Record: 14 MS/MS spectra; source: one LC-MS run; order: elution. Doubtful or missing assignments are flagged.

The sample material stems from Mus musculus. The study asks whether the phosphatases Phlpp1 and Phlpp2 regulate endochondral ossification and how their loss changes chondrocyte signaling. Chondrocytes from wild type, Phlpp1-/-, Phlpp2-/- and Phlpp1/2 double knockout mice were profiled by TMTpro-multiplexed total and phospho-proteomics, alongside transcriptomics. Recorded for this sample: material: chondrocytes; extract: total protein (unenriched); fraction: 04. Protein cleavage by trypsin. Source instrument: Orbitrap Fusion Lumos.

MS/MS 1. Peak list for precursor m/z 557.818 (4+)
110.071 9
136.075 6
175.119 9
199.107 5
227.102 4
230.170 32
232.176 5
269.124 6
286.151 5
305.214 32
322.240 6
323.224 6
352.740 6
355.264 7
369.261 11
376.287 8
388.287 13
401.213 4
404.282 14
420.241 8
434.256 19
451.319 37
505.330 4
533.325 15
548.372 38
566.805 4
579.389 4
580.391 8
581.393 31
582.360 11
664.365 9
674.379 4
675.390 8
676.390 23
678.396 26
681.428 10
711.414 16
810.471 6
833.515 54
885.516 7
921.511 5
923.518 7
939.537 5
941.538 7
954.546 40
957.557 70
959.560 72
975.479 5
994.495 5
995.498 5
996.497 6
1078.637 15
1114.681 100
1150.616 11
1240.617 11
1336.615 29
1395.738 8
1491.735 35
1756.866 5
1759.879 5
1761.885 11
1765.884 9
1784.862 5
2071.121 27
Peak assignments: 833.515: y4; 548.372: y2; 451.319: y1; 1491.735: y9; 305.214: intact tag; 1078.637: b4; 1150.616: y6; 369.261: b1^2; 1395.738: b6; 352.740: y3^2; 566.805: y6-H2O^2
What it could be:
1. (tmtpro)-K(tmtpro)PEDW(ox)DERPK(tmtpro) - 0.75

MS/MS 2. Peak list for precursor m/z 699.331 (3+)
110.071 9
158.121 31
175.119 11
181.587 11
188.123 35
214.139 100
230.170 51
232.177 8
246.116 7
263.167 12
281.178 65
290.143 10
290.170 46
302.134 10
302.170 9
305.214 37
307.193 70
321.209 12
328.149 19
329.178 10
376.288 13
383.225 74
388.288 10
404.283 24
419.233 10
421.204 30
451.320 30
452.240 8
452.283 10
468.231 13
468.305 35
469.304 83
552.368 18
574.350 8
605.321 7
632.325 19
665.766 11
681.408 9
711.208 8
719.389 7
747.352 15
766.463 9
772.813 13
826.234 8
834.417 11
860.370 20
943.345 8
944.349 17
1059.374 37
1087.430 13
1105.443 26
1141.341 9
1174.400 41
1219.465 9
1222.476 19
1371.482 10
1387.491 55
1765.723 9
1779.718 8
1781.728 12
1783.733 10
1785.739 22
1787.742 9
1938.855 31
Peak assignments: 305.214: intact tag; 451.320: y1; 404.283: b1; 552.368: y2; 376.288: a1; 834.417: b5; 766.463: y4; 452.240: y5^2; 719.389: b4
What it could be:
1. (tmtpro)-VAEDDEDDDVDTK(tmtpro) with a sodium ion in place of a proton (+21.982 Da); the site is not settled - 0.40

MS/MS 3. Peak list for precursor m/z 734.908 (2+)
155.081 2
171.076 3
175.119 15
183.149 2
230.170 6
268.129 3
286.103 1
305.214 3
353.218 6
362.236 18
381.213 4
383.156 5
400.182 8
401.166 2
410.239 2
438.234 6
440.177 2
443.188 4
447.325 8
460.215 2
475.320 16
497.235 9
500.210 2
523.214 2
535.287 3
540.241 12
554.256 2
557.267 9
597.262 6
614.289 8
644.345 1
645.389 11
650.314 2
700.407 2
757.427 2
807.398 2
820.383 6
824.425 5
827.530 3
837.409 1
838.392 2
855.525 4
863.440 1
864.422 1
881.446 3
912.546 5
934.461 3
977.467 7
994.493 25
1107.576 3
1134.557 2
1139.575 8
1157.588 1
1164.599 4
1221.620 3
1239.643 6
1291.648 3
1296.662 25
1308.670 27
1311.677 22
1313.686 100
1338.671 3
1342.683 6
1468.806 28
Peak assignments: 1468.806: prec; 994.493: y10; 362.236: b1; 475.320: b2; 175.119: y1; 540.241: y5-NH3; 645.389: b4; 557.267: y5; 447.325: a2; 614.289: y6; 977.467: y10-NH3; 597.262: y6-NH3; 438.234: internal P(ox)GPLG; 383.156: internal PP(ox)GD; 912.546: b7; 824.425: y8; 381.213: internal LP(ox)GP; 855.525: b6; 443.188: y4-NH3; 268.129: internal P(ox)GP; 305.214: intact tag; 881.446: y9; 1107.576: y11; 535.287: internal P(ox)GPLGP; 827.530: a6; 807.398: y8-NH3; 460.215: y4; 864.422: y9-NH3; 863.440: y9-H2O; 286.103: internal P(ox)GD
What it could be:
1. (tmtpro)-GLP(ox)GPLGPP(ox)GDR - 0.75

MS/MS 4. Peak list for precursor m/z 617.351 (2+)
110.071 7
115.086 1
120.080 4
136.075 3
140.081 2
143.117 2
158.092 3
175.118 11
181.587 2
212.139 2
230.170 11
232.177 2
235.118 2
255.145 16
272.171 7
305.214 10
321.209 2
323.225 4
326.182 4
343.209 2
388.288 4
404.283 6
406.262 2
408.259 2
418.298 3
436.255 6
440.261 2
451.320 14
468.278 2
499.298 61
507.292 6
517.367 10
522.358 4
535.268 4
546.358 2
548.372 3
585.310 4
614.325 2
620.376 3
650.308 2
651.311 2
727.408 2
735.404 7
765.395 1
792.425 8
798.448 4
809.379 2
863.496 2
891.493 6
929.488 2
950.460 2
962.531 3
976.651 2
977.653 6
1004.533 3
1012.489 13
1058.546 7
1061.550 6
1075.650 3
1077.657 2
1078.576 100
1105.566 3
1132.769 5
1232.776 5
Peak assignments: 499.298: y5; 255.145: y2-NH3; 175.118: y1; 305.214: intact tag; 792.425: b5; 272.171: y2; 735.404: b4; 507.292: b2; 436.255: b1; 891.493: b6; 798.448: y8; 326.182: y3-NH3; 962.531: b7; 620.376: b3; 158.092: y1-NH3; 343.209: y3; 408.259: a1; 727.408: y7; 614.325: y6; 863.496: a6
What it could be:
1. (tmtpro)-MAIDGVAPR - 0.99
Mods: a TMTpro tag on the N-terminus | Order taken from the database: none

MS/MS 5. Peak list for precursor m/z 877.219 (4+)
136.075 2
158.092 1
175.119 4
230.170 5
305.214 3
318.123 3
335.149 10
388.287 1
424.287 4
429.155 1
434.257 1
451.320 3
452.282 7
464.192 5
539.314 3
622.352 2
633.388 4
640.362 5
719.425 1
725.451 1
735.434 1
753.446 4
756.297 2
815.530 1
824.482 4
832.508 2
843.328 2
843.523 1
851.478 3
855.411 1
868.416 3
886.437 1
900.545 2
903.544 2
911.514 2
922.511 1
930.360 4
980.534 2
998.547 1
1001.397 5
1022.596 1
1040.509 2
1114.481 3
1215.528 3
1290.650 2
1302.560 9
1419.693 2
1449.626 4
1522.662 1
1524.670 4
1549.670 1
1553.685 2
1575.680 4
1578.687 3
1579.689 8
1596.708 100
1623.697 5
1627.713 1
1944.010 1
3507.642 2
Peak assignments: 175.119: y1; 633.388: b4; 305.214: intact tag; 900.545: b7; 1040.509: y12; 158.092: y1-NH3; 815.530: a6; 1944.010: y18; 886.437: y10; 843.523: b6
What it could be:
1. (tmtpro)-GLTGPIGPPGPAGAN(deam)GEK(tmtpro)GEVGPPGPSGSTGAR - 0.60

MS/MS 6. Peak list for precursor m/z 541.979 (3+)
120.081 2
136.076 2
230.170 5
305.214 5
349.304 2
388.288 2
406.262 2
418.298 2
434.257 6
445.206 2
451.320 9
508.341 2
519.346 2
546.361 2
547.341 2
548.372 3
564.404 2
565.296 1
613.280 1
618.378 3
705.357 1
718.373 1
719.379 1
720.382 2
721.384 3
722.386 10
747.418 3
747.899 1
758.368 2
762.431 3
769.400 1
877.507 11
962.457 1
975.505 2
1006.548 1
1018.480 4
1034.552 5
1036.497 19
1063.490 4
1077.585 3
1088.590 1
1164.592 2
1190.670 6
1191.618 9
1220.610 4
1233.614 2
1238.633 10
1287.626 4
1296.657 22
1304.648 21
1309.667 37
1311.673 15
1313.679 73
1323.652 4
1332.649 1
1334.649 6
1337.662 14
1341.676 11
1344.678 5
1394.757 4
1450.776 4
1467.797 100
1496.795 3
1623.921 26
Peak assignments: 1623.921: prec; 451.320: y1; 434.257: b1; 1190.670: y8; 305.214: intact tag; 618.378: b3; 1077.585: y7; 508.341: y2; 519.346: a2; 547.341: b2; 136.076: imm. Y; 406.262: a1; 1006.548: y6; 769.400: b4
What it could be:
1. (tmtpro)-EIAEAYLGK(tmtpro) with a sodium ion in place of a proton (+21.982 Da) (unlocalised) - 0.40

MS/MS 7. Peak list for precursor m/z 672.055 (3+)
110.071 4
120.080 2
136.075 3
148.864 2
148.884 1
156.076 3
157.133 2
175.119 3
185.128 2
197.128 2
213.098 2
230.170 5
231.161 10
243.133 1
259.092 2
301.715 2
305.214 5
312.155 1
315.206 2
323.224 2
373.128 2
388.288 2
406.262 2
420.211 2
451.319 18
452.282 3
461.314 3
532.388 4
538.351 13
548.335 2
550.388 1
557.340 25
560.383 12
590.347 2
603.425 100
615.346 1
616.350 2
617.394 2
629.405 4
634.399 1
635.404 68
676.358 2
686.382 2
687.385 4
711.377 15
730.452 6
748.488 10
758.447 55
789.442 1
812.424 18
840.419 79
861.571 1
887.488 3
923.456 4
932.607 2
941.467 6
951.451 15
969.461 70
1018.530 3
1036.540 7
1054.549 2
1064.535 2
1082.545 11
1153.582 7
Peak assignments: 840.419: b4; 969.461: b5; 635.404: y3; 451.319: y1; 812.424: a4; 711.377: b3; 951.451: b5-H2O; 538.351: y2; 560.383: b2; 1082.545: b6; 748.488: y4; 231.161: b1^2; 1153.582: b7; 941.467: a5; 305.214: intact tag; 532.388: a2; 461.314: b1; 932.607: y6; 259.092: internal EE; 185.128: internal IA; 1054.549: a6; 1064.535: b6-H2O; 617.394: y3-H2O; 157.133: internal IA-CO; 243.133: internal EI; 861.571: y5
What it could be:
1. (tmtpro)-RVC(triox)EEIAIIPSK(tmtpro) - 0.90
Mods: a TMTpro tag on the N-terminus, trioxidation on C3 and a TMTpro tag on K12 | Order taken from the database: none

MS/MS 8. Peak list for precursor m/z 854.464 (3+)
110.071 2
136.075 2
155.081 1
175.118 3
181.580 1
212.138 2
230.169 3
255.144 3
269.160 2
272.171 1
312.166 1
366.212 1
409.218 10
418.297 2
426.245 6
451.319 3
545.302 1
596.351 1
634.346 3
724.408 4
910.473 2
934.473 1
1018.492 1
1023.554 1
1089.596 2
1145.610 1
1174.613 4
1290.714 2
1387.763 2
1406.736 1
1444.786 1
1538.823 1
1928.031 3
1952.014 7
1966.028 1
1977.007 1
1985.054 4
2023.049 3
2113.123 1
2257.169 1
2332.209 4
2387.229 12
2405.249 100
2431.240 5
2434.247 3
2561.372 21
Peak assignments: no ion series assigned
What it could be: no peptide assigned

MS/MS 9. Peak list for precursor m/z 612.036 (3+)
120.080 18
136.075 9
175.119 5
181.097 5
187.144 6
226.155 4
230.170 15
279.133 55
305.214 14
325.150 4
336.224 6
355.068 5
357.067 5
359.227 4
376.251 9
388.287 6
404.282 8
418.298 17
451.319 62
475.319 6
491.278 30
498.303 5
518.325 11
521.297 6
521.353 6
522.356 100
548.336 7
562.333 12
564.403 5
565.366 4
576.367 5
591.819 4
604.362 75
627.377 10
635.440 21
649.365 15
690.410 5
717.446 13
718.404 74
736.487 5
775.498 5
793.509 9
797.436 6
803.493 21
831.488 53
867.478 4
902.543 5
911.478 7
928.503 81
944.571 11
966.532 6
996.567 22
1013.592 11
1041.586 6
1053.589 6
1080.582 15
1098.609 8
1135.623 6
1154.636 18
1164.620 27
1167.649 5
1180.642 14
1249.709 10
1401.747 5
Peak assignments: 522.356: y2; 928.503: b6; 604.362: b3; 451.319: y1; 831.488: b5; 491.278: b2; 635.440: y3; 803.493: a5; 305.214: intact tag; 717.446: b4; 1013.592: a7; 793.509: y5; 376.251: b1; 1098.609: b8; 911.478: b6-NH3; 1041.586: b7; 576.367: a3; 775.498: y5-H2O; 736.487: y4; 325.150: internal INN(-nh3)
What it could be:
1. (tmtpro)-ADLINN(-nh3)LGTIAK(tmtpro) - 0.75

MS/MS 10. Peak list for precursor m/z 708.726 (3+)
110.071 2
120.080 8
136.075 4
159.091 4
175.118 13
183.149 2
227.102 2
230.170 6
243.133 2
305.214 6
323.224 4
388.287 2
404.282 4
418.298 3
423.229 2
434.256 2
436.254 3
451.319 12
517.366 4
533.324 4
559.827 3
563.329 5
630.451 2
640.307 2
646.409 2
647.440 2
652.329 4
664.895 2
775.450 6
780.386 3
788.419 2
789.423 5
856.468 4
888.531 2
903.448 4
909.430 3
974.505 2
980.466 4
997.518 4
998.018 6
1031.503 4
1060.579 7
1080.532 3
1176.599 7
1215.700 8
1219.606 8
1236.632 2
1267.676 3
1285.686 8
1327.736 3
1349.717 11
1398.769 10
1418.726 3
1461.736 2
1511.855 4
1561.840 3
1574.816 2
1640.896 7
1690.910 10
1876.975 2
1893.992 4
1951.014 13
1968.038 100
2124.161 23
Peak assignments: 2124.161: prec; 175.118: y1; 1349.717: y11; 1690.910: y14; 120.080: imm. F; 1219.606: y10-NH3; 775.450: b4; 305.214: intact tag; 563.329: y4; 533.324: b2; 1561.840: b11; 646.409: b3; 1461.736: y12-NH3; 434.256: b1; 1236.632: y10; 1574.816: y13-NH3; 888.531: b5
What it could be:
1. (tmtpro)-EVIELPLTNPELFQR plus a sodium ion in place of a proton (+21.982 Da), site not determined - 0.90

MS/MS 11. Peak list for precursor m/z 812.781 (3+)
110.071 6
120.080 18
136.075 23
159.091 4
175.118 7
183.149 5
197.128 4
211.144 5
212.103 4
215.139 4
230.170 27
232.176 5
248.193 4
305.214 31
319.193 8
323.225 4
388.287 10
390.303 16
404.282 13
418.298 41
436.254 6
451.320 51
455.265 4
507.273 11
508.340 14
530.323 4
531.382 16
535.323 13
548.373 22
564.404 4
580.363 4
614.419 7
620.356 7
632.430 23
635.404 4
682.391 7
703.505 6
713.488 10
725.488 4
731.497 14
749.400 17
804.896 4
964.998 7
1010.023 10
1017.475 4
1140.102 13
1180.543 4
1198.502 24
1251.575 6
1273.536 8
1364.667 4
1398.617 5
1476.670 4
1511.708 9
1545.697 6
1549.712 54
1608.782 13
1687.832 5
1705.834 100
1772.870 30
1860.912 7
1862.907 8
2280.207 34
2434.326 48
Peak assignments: 1705.834: y13; 451.320: y1; 418.298: b1; 305.214: intact tag; 136.075: imm. Y; 632.430: b3; 120.080: imm. F; 390.303: a1; 531.382: b2; 731.497: b4; 508.340: y2; 1608.782: y12; 713.488: b4-H2O; 1010.023: y16^2; 614.419: b3-H2O; 703.505: a4; 1251.575: y9; 1687.832: y13-H2O; 1364.667: y10; 804.896: y12^2; 1017.475: y7; 1180.543: y8; 455.265: internal PPFL; 197.128: internal VP; 215.139: internal IT
What it could be:
1. (tmtpro)-IITVPPFLAYGEEGDGK(tmtpro) with a sodium ion in place of a proton (+21.982 Da) (unlocalised) - 0.90

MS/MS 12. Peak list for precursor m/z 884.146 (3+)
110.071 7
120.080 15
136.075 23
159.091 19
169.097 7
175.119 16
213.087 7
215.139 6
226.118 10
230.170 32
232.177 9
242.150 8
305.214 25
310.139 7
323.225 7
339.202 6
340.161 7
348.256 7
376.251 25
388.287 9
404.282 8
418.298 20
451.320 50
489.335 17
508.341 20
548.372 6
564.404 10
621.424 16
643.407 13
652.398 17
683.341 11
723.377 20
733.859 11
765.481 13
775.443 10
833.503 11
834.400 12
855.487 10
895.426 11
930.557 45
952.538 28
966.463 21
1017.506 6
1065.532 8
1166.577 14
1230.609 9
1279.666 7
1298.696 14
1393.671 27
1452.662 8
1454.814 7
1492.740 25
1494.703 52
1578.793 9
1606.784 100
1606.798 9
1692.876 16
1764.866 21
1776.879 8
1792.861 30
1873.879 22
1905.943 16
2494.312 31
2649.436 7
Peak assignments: 1494.703: b10; 451.320: y1; 930.557: y6; 305.214: intact tag; 376.251: b1; 136.075: imm. Y; 508.341: y2; 489.335: b2; 652.398: b3; 621.424: y3; 120.080: imm. F; 765.481: b4; 833.503: y5; 348.256: a1; 310.139: internal PPD
What it could be:
1. (tmtpro)-ALYLSDNDFEILPPDIGK(tmtpro) plus a sodium ion in place of a proton (+21.982 Da), site not determined - 0.90

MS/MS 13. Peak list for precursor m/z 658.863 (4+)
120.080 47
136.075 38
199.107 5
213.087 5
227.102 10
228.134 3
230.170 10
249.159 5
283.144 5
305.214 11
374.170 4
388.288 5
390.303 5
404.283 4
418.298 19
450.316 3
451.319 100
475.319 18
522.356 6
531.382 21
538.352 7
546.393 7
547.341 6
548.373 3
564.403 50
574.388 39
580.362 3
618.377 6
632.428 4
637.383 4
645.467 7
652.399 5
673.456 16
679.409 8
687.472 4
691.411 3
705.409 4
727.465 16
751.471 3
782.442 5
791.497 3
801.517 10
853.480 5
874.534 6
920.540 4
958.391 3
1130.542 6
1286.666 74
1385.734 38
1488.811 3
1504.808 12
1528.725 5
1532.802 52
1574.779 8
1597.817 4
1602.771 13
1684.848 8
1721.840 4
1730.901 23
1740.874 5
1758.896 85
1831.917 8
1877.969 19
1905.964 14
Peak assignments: 451.319: y1; 1758.896: b13; 1286.666: b9; 1532.802: b11; 564.403: y2; 120.080: imm. F; 574.388: b3; 136.075: imm. Y; 1385.734: b10; 1730.901: a13; 418.298: b1; 1877.969: a14; 475.319: b2; 727.465: y3; 673.456: b4; 1905.964: b14; 1504.808: a11; 305.214: intact tag; 227.102: internal PE; 801.517: b5; 1831.917: y12; 1684.848: y11; 546.393: a3; 874.534: y4; 199.107: internal PE-CO; 1740.874: b13-H2O; 390.303: a1; 374.170: internal FPE; 1597.817: y10; 228.134: internal VQ
What it could be:
1. (tmtpro)-IGVVQFSNDVFPEFYLK(tmtpro) and a sodium ion in place of a proton (+21.982 Da), position not fixed by the fragments - 0.90

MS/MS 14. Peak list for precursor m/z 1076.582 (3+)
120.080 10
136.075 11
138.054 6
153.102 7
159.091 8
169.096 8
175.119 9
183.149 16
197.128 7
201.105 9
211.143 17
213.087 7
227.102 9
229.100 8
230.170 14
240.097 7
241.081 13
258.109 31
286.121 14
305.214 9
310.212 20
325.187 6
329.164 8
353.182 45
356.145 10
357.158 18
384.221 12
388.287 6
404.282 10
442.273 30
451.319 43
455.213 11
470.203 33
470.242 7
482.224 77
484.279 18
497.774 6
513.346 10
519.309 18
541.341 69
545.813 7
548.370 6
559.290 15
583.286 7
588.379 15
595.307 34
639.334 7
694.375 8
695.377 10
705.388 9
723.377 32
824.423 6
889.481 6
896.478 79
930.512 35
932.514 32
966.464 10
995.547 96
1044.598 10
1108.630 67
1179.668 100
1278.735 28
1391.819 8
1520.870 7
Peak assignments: 1179.668: b8; 995.547: b6; 896.478: b5; 541.341: b2; 1108.630: b7; 470.203: internal PAWD; 258.109: internal EQ; 442.273: b1; 1278.735: b9; 310.212: internal PIV; 357.158: internal PMGA; 211.143: internal PI; 183.149: internal PI-CO; 559.290: y6; 286.121: internal PMG; 384.221: b4^2; 455.213: internal VPEE; 513.346: a2; 356.145: internal PEE; 305.214: intact tag; 201.105: internal PM-CO; 227.102: internal PE; 169.096: internal PA; 159.091: imm. W; 229.100: internal PM; 1391.819: b10; 240.097: internal EQ-H2O; 197.128: internal VP; 545.813: b7-H2O^2; 470.242: internal PMGAL; 639.334: internal PEEVLA; 213.087: internal DP; 1520.870: b11; 889.481: b13^2
What it could be:
1. (tmtpro)-HVPEEVLAVLEQEPIVLPAWDPMGALA - 0.90
Mods: a TMTpro tag on the N-terminus | Order taken from the database: P3-E4, Q12-E13, P14-D21, P22-A27